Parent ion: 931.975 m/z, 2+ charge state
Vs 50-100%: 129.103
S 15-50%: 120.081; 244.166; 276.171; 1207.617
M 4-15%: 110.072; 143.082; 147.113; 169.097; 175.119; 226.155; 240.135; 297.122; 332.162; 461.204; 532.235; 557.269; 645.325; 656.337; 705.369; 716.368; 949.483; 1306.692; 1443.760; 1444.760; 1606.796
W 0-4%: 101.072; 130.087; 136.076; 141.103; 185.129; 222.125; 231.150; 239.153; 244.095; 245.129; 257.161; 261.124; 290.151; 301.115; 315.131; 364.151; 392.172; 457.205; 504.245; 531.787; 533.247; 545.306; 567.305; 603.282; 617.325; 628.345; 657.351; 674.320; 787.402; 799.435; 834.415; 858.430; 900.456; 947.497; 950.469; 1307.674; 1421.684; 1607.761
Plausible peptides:
1. KQGQDVPYLETVIC(+57.02)GR, secure, 99%
PTMs: carbamidomethylation on C14; Chemical formula: C80H131N23O26S; Theoretical neutral mass: 1861.9356 Da; Share of listed intensity explained: 22%; Protein: Ran GTPase activating protein 1 (NCU03207, Q7SGW2); Residues: 160-175; Organism: Neurospora crassa; Neutral mass: 1861.935 Da
Fragment matches: {"y10": 1207.617, "b2-NH3": 240.135, "b5": 557.269, "y11": 1306.692, "b6": 656.337, "y6": 705.369, "y14": 1606.796, "y1": 175.119, "imm Y": 136.076, "a6": 628.345, "b2": 257.161, "b2-H2O": 239.153, "int. GQD": 301.115, "y7": 834.415, "y8": 947.497, "imm Q": 101.072, "y3": 392.172}

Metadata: The sample was obtained from Neurospora crassa. Proteins were digested with trypsin. The mass spectrometer was Q Exactive.